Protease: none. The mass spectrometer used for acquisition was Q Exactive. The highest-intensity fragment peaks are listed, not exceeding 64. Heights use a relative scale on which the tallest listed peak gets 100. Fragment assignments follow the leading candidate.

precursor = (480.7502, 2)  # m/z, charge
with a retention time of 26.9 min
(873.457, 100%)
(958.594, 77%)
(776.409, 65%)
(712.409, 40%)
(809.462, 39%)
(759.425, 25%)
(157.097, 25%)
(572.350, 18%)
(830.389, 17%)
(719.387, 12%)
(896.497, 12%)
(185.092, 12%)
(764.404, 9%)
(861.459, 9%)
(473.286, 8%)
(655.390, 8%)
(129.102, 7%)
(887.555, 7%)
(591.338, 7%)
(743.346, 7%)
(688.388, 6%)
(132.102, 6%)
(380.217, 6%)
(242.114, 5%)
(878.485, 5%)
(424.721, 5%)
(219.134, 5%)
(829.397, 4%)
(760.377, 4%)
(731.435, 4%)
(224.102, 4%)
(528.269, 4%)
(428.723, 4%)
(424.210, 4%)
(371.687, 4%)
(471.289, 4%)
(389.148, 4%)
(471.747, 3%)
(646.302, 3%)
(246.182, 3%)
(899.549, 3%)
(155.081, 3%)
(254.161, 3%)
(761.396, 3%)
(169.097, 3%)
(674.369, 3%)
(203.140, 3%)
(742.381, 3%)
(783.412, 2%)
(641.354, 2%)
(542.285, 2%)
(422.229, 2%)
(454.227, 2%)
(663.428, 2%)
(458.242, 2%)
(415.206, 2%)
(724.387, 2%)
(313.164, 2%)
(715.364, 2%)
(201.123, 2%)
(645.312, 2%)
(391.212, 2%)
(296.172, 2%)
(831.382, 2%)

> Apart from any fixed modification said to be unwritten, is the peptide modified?
Yes. What should be reported: oxidation on M4.

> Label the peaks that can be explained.
| m/z | ion |
|---|---|
| 873.46 | y8+ |
| 776.41 | y7+ |
| 712.41 | y7-CH4SO+ |
| 809.46 | y8-CH4SO+ |
| 157.10 | a2+ |
| 572.35 | y5+ |
| 719.39 | y6+ |
| 185.09 | b2+ |
| 473.29 | y4+ |
| 655.39 | y6-CH4SO+ |
| 132.10 | y1+ |
| 242.11 | b3+ |
| 829.40 | b8+ |
| 224.10 | b3-H2O+ |
| 428.72 | y8-NH3++ |
| 389.15 | b4+ |
| 471.75 | parent-H2O++ |
| 155.08 | internal-PG |
| 415.21 | b8++ |
| 715.36 | b7+ |

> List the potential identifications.
1. SPGM[+15.9949]VRANL - 99%

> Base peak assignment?
That's y8+ at m/z 873.457, in other words the last 8 residues (PGMVRANL), charge 1+.

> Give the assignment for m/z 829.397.
m/z 829.397 is due to b8+, that is, the first 8 residues (SPGMVRAN), charge 1+.

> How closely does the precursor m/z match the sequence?
Calc. m/z 480.7502, error 0.0 ppm.